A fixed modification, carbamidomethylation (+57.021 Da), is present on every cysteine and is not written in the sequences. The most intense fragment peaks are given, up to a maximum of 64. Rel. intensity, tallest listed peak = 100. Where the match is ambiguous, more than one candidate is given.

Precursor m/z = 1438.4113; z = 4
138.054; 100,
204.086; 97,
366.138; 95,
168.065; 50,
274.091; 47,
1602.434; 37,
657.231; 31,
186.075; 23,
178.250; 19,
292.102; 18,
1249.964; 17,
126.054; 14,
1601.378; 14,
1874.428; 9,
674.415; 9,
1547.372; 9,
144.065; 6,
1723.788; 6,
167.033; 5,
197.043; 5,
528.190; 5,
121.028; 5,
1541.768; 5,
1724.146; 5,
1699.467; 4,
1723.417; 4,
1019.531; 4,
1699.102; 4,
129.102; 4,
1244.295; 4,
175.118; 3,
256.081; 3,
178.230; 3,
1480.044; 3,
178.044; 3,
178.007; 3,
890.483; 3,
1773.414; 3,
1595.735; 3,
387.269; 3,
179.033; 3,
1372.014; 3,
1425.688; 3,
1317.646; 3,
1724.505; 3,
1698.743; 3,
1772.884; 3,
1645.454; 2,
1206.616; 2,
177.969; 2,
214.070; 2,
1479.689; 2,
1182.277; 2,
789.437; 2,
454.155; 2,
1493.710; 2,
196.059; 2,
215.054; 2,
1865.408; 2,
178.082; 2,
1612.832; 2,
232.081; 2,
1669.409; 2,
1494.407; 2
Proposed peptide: ESKPLTAQQTTKLDAPTNLQFVN(HexNAc4Hex5NeuAc2)ETDSTVLVR with an M+1 precursor, fairly confident
Mods: an N-glycan of composition HexNAc4Hex5NeuAc2 on N23; Molecular formula: C237H390N48O115; Intensity explained: 70%; Protein: Fibronectin (FN1, P02751); Location: 985-1016; Neutral mass: 5749.616 Da (M+1 peak)
Fragment annotation: y1 = 175.118, y3 = 387.269, y6 = 674.415, y7 = 789.437, y8 = 890.483, y9 = 1019.531, b15 = 1612.832, oxonium HexNAc fragment = 138.054, oxonium HexNAc fragment = 144.065, oxonium HexNAc-2H2O = 168.065, oxonium HexNAc-H2O = 186.075, oxonium HexNAc = 204.086, oxonium NeuAc-H2O = 274.091, oxonium NeuAc = 292.102, oxonium HexHexNAc = 366.138, oxonium Hex2HexNAc = 528.190, oxonium HexHexNAcNeuAc = 657.231, Y0^3 = 1182.277, Y1^3 = 1249.964, Y4^3 = 1425.688

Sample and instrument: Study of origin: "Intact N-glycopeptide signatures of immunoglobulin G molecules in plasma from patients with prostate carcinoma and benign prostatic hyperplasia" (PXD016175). The specimen is from Homo sapiens. The sample: material: blood plasma, purified IgG; clinical group: prostate carcinoma; extract: HILIC N-glycopeptide enrichment. The digesting enzyme was trypsin. The fragmentation method was HCD, and the measurements were made on Orbitrap Fusion Lumos.